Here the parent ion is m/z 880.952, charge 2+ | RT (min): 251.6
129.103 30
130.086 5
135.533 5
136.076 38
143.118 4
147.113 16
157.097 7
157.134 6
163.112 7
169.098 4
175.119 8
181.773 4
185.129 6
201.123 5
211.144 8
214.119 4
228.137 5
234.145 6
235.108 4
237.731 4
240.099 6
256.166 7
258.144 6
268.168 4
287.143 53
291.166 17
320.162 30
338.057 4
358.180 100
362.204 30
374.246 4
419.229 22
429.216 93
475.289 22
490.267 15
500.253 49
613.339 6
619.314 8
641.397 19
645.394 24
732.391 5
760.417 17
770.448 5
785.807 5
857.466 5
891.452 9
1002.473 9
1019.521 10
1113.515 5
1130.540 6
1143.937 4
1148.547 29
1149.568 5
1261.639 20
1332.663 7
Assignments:
* 147.113 = y1+
* 234.145 = y2+
* 291.166 = y3+
* 362.204 = y4+
* 475.289 = y5+
* 645.394 = y7+
* 760.417 = y8+
* 891.452 = y9+
* 1019.521 = y10+
* 1261.639 = y12+
* 287.143 = b2+
* 358.180 = b3+
* 429.216 = b4+
* 500.253 = b5+
* 613.339 = b6+
* 129.103 = y1-H2O+
* 130.086 = y1-NH3+
* 1130.540 = y11-H2O+
* 157.134 = internal-LA-CO
* 185.129 = internal-LA
* 214.119 = internal-AAA
* 256.166 = internal-LAA
Rank 1: (+42.01)-MLAAALEQMDGIIAGSK
Reliability: 99%
Elemental formula: C75H129N19O25S2
Matched intensity: 64%
Backbone bonds with an ion: 14 of 16
Stretches of unproven order: M1-L2, G11-I12

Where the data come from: The sample analysed here came from Homo sapiens. Recorded for this sample: material: cell line; strain: OVCAR3. The method of fragmentation was HCD.